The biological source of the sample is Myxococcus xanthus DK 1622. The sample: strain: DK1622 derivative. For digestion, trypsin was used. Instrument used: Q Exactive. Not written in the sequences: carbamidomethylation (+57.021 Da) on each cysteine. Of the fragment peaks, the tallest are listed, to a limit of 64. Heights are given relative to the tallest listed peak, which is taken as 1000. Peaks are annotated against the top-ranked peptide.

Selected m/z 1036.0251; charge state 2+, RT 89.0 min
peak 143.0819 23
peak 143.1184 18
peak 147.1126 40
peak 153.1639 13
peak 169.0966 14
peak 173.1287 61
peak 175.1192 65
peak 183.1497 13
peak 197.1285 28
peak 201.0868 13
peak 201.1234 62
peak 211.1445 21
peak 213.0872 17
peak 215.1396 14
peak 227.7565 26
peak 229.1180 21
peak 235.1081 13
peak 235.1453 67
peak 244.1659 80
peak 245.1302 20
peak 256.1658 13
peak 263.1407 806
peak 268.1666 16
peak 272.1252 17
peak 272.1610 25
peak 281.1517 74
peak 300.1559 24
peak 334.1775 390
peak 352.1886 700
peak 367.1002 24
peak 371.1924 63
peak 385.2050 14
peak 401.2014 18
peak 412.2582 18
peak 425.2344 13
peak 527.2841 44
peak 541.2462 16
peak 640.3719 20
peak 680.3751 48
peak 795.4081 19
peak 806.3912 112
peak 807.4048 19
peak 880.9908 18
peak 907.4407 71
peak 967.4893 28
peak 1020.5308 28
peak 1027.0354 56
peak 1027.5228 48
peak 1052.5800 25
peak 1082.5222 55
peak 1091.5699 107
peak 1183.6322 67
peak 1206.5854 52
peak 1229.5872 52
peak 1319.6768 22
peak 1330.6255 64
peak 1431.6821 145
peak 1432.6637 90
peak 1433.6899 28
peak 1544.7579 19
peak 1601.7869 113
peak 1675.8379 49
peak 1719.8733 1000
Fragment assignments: 1431.6821 -> y13+; 1601.7869 -> y15+; 175.1192 -> y1+; 1330.6255 -> y12+; 371.1924 -> b4+; 1027.0354 -> p-H2O++; 1082.5222 -> y10+; 1229.5872 -> y11+; 1027.5228 -> p-NH3++; 680.3751 -> y6+; 527.2841 -> b6+; 967.4893 -> y9+; 143.0819 -> b2+; 640.3719 -> b7+; 795.4081 -> y7+; 1544.7579 -> y14+; 256.1658 -> b3+
First choice: AALDVGITTFDTADVYAATR (99%)
Modifications: none
Chemical formula: C91H143N23O32
Calculated monoisotopic mass: 2070.0269 Da
Mass error: +4.2 ppm
Bonds covered: 13 of 19
Protein's organism: Myxococcus xanthus
Neutral mass: 2070.036 Da